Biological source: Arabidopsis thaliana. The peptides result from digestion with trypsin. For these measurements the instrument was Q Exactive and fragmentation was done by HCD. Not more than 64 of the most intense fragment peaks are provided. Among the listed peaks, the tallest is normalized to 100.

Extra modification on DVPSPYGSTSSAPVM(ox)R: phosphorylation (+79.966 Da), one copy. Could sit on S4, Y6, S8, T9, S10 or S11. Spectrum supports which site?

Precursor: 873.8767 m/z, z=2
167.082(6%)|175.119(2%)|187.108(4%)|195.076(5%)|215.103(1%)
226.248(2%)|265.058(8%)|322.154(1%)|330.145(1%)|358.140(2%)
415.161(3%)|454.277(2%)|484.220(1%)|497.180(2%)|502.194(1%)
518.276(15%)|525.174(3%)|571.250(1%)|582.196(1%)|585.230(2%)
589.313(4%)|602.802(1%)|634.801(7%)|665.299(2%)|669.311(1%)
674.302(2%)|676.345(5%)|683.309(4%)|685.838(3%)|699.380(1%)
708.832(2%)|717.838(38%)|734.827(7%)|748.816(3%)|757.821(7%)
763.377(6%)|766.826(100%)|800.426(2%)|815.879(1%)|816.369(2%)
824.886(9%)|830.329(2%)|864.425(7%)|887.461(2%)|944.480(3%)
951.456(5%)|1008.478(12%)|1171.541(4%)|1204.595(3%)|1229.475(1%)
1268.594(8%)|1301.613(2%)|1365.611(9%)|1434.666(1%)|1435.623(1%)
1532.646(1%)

The answer is S4, corresponding to DVPS(ph)PYGSTSSAPVM(ox)R. Supporting ion data: y12 2+ at 634.801, y11 at 1171.541 and y12 at 1268.594. Fit: S4, not Y6. S4, not S8, is consistent with y12 2+ at 634.801, y10 at 1008.478 and y12 at 1268.594. y12 2+ at 634.801, y10 at 1008.478 and y12 at 1268.594 will fit S4 but will not fit T9.

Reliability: firm
Peak annotations:
175.12  y1
187.11  a2
215.10  b2
265.06  internal PS(ph)
322.15  y2
454.28  y4-CH4SO
518.28  y4
525.17  internal PS(ph)PY
582.20  internal PS(ph)PYG
589.31  y5
602.80  y12-CH4SO 2+
634.80  y12 2+
669.31  y13-H3PO4 2+
676.35  y6
699.38  y7-CH4SO
717.84  y14-H3PO4 2+
734.83  y14-CH4SO 2+
757.82  y14-H2O 2+
763.38  y7
766.83  y14 2+
800.43  y8-CH4SO
824.89  prec-H3PO4 2+
864.43  y8
887.46  y9-CH4SO
944.48  y10-CH4SO
951.46  y9
1008.48  y10
1171.54  y11
1204.60  y12-CH4SO
1229.48  b12
1268.59  y12
1434.67  y14-H3PO4
1532.65  y14